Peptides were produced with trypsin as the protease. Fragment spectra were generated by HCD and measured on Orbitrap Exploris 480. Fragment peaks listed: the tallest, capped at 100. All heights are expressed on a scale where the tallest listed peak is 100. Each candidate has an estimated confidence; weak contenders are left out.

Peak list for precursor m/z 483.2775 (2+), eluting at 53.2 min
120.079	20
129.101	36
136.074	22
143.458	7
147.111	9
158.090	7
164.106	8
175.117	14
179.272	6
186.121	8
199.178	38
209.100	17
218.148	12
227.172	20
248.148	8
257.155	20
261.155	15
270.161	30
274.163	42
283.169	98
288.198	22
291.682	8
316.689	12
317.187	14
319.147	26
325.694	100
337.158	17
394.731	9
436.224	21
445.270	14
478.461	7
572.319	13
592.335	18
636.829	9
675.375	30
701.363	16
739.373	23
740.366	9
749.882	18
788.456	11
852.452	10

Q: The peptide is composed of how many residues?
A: It contains 9 residues.

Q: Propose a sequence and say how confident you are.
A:
#1 ILM[Oxidation]FGGLAK - 99%

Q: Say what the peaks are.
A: 120.08 is F immonium, 129.10 is y1-H2O, 147.11 is y1, 199.18 is a2, 218.15 is y2, 227.17 is b2, 445.27 is y5, 592.34 is y6, 675.38 is y7-CH4SO, 739.37 is y7, 788.46 is y8-CH4SO, 852.45 is y8

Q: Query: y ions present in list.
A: y1, y2, y5, y6, y7 and y8.